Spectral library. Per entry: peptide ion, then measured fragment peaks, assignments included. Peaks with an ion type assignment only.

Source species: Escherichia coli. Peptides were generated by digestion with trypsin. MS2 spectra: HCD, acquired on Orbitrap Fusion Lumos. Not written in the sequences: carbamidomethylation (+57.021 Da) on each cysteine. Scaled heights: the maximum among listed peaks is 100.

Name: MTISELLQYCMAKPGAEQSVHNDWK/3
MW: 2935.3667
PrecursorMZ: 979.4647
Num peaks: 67
200.140 6 AK internal
205.101 22 a2
215.086 28 b2-H2O
217.082 8 SE internal
233.096 34 b2
242.151 5 LQ internal
302.172 5 TIS internal
312.157 9 ISE-H2O internal
324.102 6 YC internal
328.170 31 b3-H2O
330.167 17 ISE internal
333.193 49 y2
346.181 6 b3
363.117 8 CMA internal
367.137 5 HND internal
415.203 5 b4-H2O
433.213 9 b4
443.252 11 ISEL internal
448.221 5 y3
455.144 7 YCM internal
526.181 5 YCMA internal
544.246 22 b5-H2O
562.259 19 b5
657.330 23 b6-H2O
675.341 16 b6
684.323 37 y12++
699.324 21 y5
748.371 20 y13++
770.414 8 b7-H2O
783.890 9 y14++
788.425 10 b7
849.410 10 y15++
885.425 10 y7
902.105 13 y23+++
916.482 9 b8
929.426 30 y16++
929.928 38 y16++ 13C
973.465 7 prec-H2O+++
973.798 15 prec-NH3+++
1010.957 53 y17++
1013.484 6 y8
1065.980 7 y18-H2O++
1066.476 29 y18-NH3++
1074.987 48 y18++
1075.488 77 y18++ 13C
1079.549 6 b9
1123.024 6 y19-NH3++
1131.529 71 y19++
1142.525 7 y9
1188.069 47 b21++
1252.592 18 y21++
1253.094 32 y21++ 13C
1270.585 6 y11
1287.601 10 y22-NH3++
1296.109 65 y22++
1302.602 19 b23++
1303.104 38 b23++ 13C
1349.628 8 y12-H2O
1350.615 6 y12-NH3
1352.651 21 y23++
1353.153 43 y23++ 13C
1367.638 100 y12
1403.176 9 y24++
1441.660 8 b12
1495.733 9 y13
1566.770 6 y14
1569.757 5 b13
Reliability: confident, 99%

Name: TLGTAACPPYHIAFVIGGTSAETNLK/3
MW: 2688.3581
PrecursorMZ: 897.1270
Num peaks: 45
187.145 47 a2
215.140 22 b2
231.098 7 ET internal
272.162 8 b3
373.210 5 b4
374.242 6 y3
426.237 9 b5-H2O
444.247 5 b5
475.290 9 y4
497.275 13 b6-H2O
545.794 6 y11++
604.333 7 y5
657.306 10 b7-H2O
675.316 7 b7
675.371 13 y6
677.338 10 b13++
741.867 9 b14-H2O++
750.873 15 b14++
762.403 13 y7
791.403 12 b15-H2O++
800.407 38 b15++
847.944 9 b16-H2O++
856.949 30 b16++
863.444 28 y8
876.454 6 b17-H2O++
885.460 25 b17++
891.128 35 prec-H2O+++
913.971 9 b18++
920.473 37 y9
964.496 7 b19++
977.494 100 y10
1008.038 93 y19++
1079.544 7 y20-NH3++
1088.054 31 y20++
1090.579 51 y11
1108.051 7 b22++
1123.573 34 y21++
1159.090 29 y22++
1189.648 13 y12
1209.615 7 y23++
1229.621 8 y24-NH3++
1238.126 75 y24++
1336.717 16 y13
1407.757 14 y14
1599.807 6 b15
Reliability: confident, 99%

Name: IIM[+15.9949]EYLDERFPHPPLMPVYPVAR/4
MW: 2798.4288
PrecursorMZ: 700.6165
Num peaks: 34
169.134 5 PV-CO internal
175.120 4 y1
197.129 7 PV internal
199.181 35 a2
221.643 19 y4++
227.176 17 b2
303.175 12 y5++
345.226 4 y3
374.212 6 b3
401.236 32 y7++
439.239 5 PPLM internal
442.279 55 y4
605.343 38 y5
620.352 44 y11++
623.321 4 b15+++
636.013 16 y16+++
667.002 13 b16+++
672.347 5 y22++++
672.597 4 y22++++ 13C
704.410 6 y6
732.375 7 b18+++
780.882 7 b12++
786.731 9 b19+++
801.465 38 y7
809.419 19 y20+++
858.430 100 y21+++
896.126 24 y22+++
932.507 4 y8
934.477 20 b15++
999.998 72 b16++
1098.058 42 b18++
1142.642 7 y10
1239.696 6 y11
1560.757 4 b12
Reliability: confident, 99%

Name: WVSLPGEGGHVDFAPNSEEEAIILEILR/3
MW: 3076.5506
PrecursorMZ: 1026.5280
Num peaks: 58
159.092 13 W immonium
175.120 4 y1
212.104 2 PN internal
258.161 40 a2
286.156 26 b2
288.204 3 y2
355.178 15 b3-H2O
373.188 16 b3
401.288 5 y3
458.278 5 a4
468.263 14 b4-H2O
486.273 5 b4
530.332 10 y4
535.228 5 PGEGGH internal
557.222 2 PNSEE internal
643.416 15 y5
686.265 3 PNSEEE internal
726.853 2 b14++
756.501 24 y6
804.438 3 y14-H2O++
804.936 3 y14-NH3++
813.444 28 y14++
848.962 4 y15++
869.585 17 y7
940.437 3 b18++
940.622 16 y8
1004.959 4 b19++
1020.531 5 prec-H2O+++
1020.856 12 prec-NH3+++
1069.480 4 b20++
1069.665 11 y9
1095.994 3 b21-H2O++
1096.502 4 b21-H2O++ 13C
1104.999 5 b21++
1153.036 2 b22-NH3++
1155.095 4 y21++
1161.539 3 b22++
1162.041 5 b22++ 13C
1198.708 13 y10
1218.083 2 b23++
1218.585 4 b23++ 13C
1248.129 3 y23++
1274.626 3 b24++
1287.651 6 y24-H2O++
1296.655 100 y24++
1327.751 5 y11
1353.197 5 y25++
1381.658 4 b13
1387.707 3 y26-H2O++
1396.712 41 y26++
1414.784 7 y12
1446.248 3 y27++
1452.696 20 b14
1528.826 3 y13
1625.879 25 y14
1696.914 6 y15
1843.983 5 y16
1959.011 4 y17
Reliability: confident, 99%

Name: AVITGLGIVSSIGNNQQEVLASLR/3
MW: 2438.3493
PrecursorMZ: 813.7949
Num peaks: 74
171.114 37 b2
175.120 22 y1
215.140 11 IT internal
272.162 7 ITG internal
284.198 36 b3
288.204 25 y2
329.184 10 TGLG internal
341.220 8 GLGI internal
375.237 98 y3
385.247 35 b4
414.176 5 GNNQ internal
414.273 12 a5
424.258 18 b5-H2O
442.268 47 b5
446.275 96 y4
449.264 8 y8-H2O++
458.269 8 y8++
513.294 6 y9-H2O++
522.298 8 y9++
527.358 15 a6
537.343 8 b6-H2O
555.353 55 b6
559.359 100 y5
579.320 13 y10++
584.380 7 a7
594.364 12 b7-H2O
612.375 45 b7
636.342 14 y11++
656.340 10 y12-NH3++
658.428 66 y6
664.853 37 y12++
697.464 13 a8
707.449 12 b8-H2O
712.883 5 y13-NH3++
721.396 24 y13++
725.459 76 b8
756.400 7 y14-NH3++
764.912 25 y14++
787.471 84 y7
799.916 15 y15-NH3++
806.518 6 b9-H2O
807.791 5 prec-H2O+++
808.121 25 prec-NH3+++
808.428 43 y15++
824.528 56 b9
849.450 20 y16-NH3++
857.962 67 y16++
898.505 6 y8-NH3
911.560 20 b10
914.504 9 y17++
915.530 85 y8
934.503 16 y18-NH3++
943.014 33 y18++
980.582 12 b11-H2O
999.556 8 y19++
1019.557 10 y20-NH3++
1026.564 7 y9-NH3
1028.068 22 y20++
1043.589 28 y9
1070.080 14 y21-NH3++
1078.592 31 y21++
1093.666 24 b12-H2O
1111.677 6 b12
1126.623 7 y22-NH3++
1135.134 15 y22++
1140.605 6 y10-NH3
1157.632 19 y10
1168.698 8 b13
1271.675 16 y11
1311.671 16 y12-NH3
1328.697 55 y12
1441.783 8 y13
1528.815 6 y14
1615.847 10 y15
Reliability: confident, 99%